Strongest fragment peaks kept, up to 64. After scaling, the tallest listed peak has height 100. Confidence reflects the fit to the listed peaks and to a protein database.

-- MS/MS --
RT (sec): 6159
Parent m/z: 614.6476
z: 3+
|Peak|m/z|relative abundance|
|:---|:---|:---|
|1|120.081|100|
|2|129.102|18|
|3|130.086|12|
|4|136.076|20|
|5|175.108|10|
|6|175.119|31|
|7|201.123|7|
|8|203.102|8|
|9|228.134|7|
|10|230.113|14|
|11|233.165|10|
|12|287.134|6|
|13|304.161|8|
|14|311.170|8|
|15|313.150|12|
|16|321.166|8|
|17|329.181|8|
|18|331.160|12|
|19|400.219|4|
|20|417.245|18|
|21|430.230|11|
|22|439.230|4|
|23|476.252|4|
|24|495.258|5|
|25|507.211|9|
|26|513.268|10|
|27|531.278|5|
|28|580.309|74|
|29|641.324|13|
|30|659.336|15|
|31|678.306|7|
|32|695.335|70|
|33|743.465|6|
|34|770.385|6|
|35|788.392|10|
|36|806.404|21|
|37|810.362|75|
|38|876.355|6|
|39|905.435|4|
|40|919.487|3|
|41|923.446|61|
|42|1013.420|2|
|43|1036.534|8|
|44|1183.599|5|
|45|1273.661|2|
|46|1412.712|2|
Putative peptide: TTQVTQFILDN[+0.9840]YIER (99%)
Monoisotopic mass: 1840.9207 Da; Precursor mass error: +0.2 ppm; Intensity explained: 90%; Bond coverage: 13 of 14; Protein match: ATP-dependent DNA/RNA helicase DHX36 (DHX36, Q9H2U1); Position in protein: 237-251; Order not shown by the fragments: none
Assigned peaks: 175.119 y1; 304.161 y2; 417.245 y3; 580.309 y4; 695.335 y5; 810.362 y6; 923.446 y7; 1036.534 y8; 1183.599 y9; 1412.712 y11; 203.102 b2; 331.160 b3; 430.230 b4; 531.278 b5; 659.336 b6; 806.404 b7; 919.487 b8; 287.134 y2-NH3; 400.219 y3-NH3; 678.306 y5-NH3; 905.435 y7-H2O; 313.150 b3-H2O; 513.268 b5-H2O; 641.324 b6-H2O; 788.392 b7-H2O; 175.108 a2; 201.123 VT internal; 228.134 QV internal; 230.113 TQ internal; 311.170 TQV-H2O internal; 329.181 TQV internal; 476.252 VTQF internal; 507.211 LDN[+0.9840]Y internal; 120.081 Imm-F; 136.076 Imm-Y

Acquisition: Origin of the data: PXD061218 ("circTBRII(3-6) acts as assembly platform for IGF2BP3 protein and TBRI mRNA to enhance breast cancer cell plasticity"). Species: Homo sapiens. The sample: strain: MDA-MB-231; material: cell lysate; extract: RNA pull-down with biotinylated antisense probe, on-bead tryptic digest. The proteins underwent trypsin digestion. Acquisition details: instrument Orbitrap Exploris 480, fragmentation HCD.